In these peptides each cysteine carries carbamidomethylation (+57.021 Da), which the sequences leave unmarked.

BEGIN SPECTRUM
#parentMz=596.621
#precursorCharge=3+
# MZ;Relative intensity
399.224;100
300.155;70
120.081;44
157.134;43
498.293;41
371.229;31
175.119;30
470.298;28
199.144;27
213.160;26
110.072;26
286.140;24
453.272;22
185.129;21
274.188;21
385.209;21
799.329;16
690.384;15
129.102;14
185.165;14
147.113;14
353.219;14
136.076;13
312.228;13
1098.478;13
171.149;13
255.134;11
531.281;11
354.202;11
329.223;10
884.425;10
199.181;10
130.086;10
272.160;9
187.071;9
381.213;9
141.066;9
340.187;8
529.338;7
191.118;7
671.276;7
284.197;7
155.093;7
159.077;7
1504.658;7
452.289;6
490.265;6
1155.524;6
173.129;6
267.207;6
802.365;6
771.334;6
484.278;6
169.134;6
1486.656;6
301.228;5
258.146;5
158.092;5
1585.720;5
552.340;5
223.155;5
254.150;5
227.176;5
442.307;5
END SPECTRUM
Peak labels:
175.119 → y1
274.188 → y2
490.265 → y4
690.384 → y6
1504.658 → y13
802.365 → y14^2+
185.129 → b2
284.197 → b3
671.276 → b6
799.329 → b7
1098.478 → b10
158.092 → y1-17
1486.656 → y13-18
1585.720 → y14-18
157.134 → a2
771.334 → a7
300.155 → internal-LAD
120.081 → immonium F
Proposed peptides:
* AIVFSDQLADSISEVR with a calcium ion in place of two protons (+37.947 Da); the site is not settled (85%)
Measured neutral mass: 1786.841 Da

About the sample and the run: Species in the dataset: Spodoptera frugiperda and Trichoplusia ni. Peptides were produced with trypsin as the protease. Where isotope peaks gave a fragment's charge, it was converted to its singly charged m/z.